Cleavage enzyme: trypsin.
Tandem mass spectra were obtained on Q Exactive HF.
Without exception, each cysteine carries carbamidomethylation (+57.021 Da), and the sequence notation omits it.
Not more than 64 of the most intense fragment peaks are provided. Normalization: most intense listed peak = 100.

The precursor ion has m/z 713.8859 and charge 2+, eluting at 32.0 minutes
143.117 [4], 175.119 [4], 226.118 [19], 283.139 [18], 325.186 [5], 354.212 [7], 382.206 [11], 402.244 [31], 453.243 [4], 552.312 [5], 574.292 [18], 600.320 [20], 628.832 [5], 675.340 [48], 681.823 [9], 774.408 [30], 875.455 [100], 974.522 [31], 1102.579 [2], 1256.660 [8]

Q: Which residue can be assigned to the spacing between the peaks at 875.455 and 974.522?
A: Spacing 99.067 -> valine (V), residue mass 99.068.

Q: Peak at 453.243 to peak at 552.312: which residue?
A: The spacing of 99.069 matches valine (V), whose residue mass is 99.068.

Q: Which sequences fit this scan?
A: AVGPQVTVTGDGVAR [99%]

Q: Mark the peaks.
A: 175.12 [y1], 402.24 [y4], 574.29 [y6], 675.34 [y7], 774.41 [y8], 875.46 [y9], 974.52 [y10], 1102.58 [y11], 600.32 [y12++], 1256.66 [y13], 628.83 [y13++], 325.19 [b4], 453.24 [b5], 552.31 [b6], 143.12 [a2], 226.12 [int PQ], 283.14 [int GPQ], 382.21 [int VGPQ]

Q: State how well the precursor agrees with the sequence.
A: That is an error of -0.2 ppm, since the calculated m/z is 713.8861.